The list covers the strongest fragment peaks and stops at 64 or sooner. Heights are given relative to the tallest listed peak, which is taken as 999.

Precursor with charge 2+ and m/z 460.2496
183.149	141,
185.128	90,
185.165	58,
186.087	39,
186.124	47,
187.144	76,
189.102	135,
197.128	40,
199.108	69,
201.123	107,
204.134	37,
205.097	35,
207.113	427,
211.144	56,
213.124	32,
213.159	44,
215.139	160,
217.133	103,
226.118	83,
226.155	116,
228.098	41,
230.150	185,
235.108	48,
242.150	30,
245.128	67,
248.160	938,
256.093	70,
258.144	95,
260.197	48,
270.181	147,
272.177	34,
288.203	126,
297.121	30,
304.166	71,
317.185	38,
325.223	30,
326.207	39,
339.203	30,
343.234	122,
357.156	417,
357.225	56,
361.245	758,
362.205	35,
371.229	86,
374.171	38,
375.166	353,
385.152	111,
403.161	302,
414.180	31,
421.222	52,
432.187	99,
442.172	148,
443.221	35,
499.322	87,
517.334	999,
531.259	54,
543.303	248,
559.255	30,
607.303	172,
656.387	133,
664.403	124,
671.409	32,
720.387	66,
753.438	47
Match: (-17.03)-QGSFGVLTK 95%
Mods: cyclisation to pyroglutamate on the N-terminus
Elemental formula: C42H66N10O13
Monoisotopic mass: 918.4811 Da
Mass error: +3.9 ppm
Neutral mass: 918.485 Da
Stretches of unproven order: Q1-S3, G5-V6, T8-K9
Fragment ions:
183.149	141 "unknown",
185.128	90 "unknown",
185.165	58 "internal VL-CO",
186.087	39 "unknown",
186.124	47 "unknown",
187.144	76 "internal LT-CO",
189.102	135 "unknown",
197.128	40 "internal LT-H2O",
199.108	69 "unknown",
201.123	107 "unknown",
204.134	37 "unknown",
205.097	35 "internal FG",
207.113	427 "internal SF-CO",
211.144	56 "unknown",
213.124	32 "unknown",
213.159	44 "internal VL",
215.139	160 "internal LT",
217.133	103 "unknown",
226.118	83 "unknown",
226.155	116 "unknown",
228.098	41 "a3",
230.150	185 "y2-H2O",
235.108	48 "internal SF",
242.150	30 "unknown",
245.128	67 "unknown",
248.160	938 "y2",
256.093	70 "b3",
258.144	95 "unknown",
260.197	48 "unknown",
270.181	147 "internal GVL",
272.177	34 "unknown",
288.203	126 "unknown",
297.121	30 "unknown",
304.166	71 "internal FGV",
317.185	38 "unknown",
325.223	30 "unknown",
326.207	39 "unknown",
339.203	30 "unknown",
343.234	122 "y3-H2O",
357.156	417 "unknown",
357.225	56 "unknown",
361.245	758 "y3",
362.205	35 "unknown",
371.229	86 "internal GVLT",
374.171	38 "unknown",
375.166	353 "a4",
385.152	111 "b4-H2O",
403.161	302 "b4",
414.180	31 "unknown",
421.222	52 "unknown",
432.187	99 "unknown",
442.172	148 "b5-H2O",
443.221	35 "unknown",
499.322	87 "y5-H2O",
517.334	999 "y5",
531.259	54 "a6",
543.303	248 "unknown",
559.255	30 "b6",
607.303	172 "unknown",
656.387	133 "unknown",
664.403	124 "y6",
671.409	32 "unknown",
720.387	66 "unknown",
753.438	47 "unknown"

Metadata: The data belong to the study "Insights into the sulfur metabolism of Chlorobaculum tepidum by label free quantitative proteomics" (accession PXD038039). Biological source: Chlorobaculum tepidum TLS. Recorded for this sample: material: whole cell lysate; time: 40 hours post incubation. For digestion, trypsin was used. Fragmented by HCD.